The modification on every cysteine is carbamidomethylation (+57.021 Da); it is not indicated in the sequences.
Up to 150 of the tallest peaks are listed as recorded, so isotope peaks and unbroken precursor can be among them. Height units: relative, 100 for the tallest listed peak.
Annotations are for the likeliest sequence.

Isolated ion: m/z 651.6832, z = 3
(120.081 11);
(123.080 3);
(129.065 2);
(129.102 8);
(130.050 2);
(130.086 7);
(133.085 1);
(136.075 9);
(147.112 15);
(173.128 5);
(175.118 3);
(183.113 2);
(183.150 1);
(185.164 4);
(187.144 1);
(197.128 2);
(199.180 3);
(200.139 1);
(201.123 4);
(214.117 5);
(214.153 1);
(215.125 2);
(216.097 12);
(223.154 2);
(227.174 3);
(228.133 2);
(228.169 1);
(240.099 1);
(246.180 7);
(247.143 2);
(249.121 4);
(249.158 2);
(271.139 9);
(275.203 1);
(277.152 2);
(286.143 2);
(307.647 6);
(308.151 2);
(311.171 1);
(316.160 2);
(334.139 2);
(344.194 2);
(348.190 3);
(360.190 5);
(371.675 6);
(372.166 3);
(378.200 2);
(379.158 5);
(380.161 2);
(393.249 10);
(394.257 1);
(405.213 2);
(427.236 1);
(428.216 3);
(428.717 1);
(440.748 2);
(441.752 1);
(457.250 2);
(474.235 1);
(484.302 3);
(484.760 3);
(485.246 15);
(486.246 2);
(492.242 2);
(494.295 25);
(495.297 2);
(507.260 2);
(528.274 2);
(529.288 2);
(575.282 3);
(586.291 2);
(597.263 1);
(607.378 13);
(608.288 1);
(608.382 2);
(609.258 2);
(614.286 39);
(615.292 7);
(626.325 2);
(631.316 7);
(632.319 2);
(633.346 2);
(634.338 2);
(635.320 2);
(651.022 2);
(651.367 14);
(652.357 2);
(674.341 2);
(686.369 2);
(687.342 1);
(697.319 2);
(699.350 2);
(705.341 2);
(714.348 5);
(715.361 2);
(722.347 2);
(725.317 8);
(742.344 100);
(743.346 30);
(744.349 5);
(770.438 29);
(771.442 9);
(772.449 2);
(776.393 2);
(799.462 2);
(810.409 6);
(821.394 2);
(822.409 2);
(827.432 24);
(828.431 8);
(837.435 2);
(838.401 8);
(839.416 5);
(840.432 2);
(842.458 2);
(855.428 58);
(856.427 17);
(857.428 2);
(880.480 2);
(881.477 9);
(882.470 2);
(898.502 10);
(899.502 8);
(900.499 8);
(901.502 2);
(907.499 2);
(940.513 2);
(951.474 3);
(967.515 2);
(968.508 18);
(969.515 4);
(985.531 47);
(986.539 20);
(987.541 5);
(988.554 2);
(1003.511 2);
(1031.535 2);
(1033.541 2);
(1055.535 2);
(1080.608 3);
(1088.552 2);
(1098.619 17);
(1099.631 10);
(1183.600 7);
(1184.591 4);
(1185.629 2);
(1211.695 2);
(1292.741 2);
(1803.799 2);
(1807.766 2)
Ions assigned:
742.344: b6
855.428: b7
985.531: y8
614.286: b5
743.346: b6+i
770.438: y6
494.295: y4
827.432: a7
986.539: y8+i
968.508: b8
856.427: b7+i
1098.619: y9
147.112: y1
485.246: b4
607.378: y5
216.097: internal-SQ
120.081: F immonium
1099.631: y9+i
393.249: y3
898.502: y7
771.442: y6+i
136.075: Y immonium
881.477: y7-NH3
725.317: b6-NH3
828.431: a7+i
899.502: y7+i
129.102: y1-H2O
900.499: y7+2i
838.401: b7-NH3
246.180: y2
130.086: y1-NH3
615.292: b5+i
1183.600: b10
307.647: b5(2+)
371.675: b6(2+)
744.349: b6+2i
379.158: internal-SQY
987.541: y8+2i
360.190: internal-YIT-H2O
173.128: internal-LS-CO
714.348: a6
969.515: b8+i
249.121: internal-TF
201.123: internal-LS
484.760: b8(2+)
1080.608: y9-H2O
372.166: b3
428.216: b7(2+)
348.190: internal-TFV
199.180: internal-IL-CO
227.174: internal-IL
857.428: b7+2i
440.748: y7-H2O(2+)
967.515: y8-H2O
378.200: internal-YIT
608.382: y5+i
495.297: y4+i
197.128: y3(2+)
528.274: b9(2+)
492.242: internal-LSQY
183.113: internal-LS-H2O
1211.695: y10
457.250: a4
772.449: y6+2i
1055.535: b9
586.291: a5
380.161: internal-SQY+i
940.513: a8
901.502: y7+3i
486.246: b4+i
308.151: b5(2+)+i
277.152: internal-YI
405.213: internal-QYI
247.143: internal-FV
880.480: y7-H2O
249.158: internal-YI-CO
597.263: b5-NH3
228.169: y2-H2O
428.717: b7(2+)+i
Peptide: (carb)-GRDLEQILSQYITFVK (confidence 0.99)
Modifications: carbamylation on the N-terminus | Theoretical neutral mass: 1952.0367 Da | Cleavages seen: 13 of 15 | Source protein: Uridine-cytidine kinase 2 (UCK2, Q9BZX2) | Species: Homo sapiens | Residues whose order the peaks leave open: G1-D3

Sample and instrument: Sample: Homo sapiens. Experimental condition: run type: fraction series; strain: HEK293; material: cells; dose: 1 mg peptide; fraction: 02. Digestion protease: trypsin. Fragmentation technique: HCD.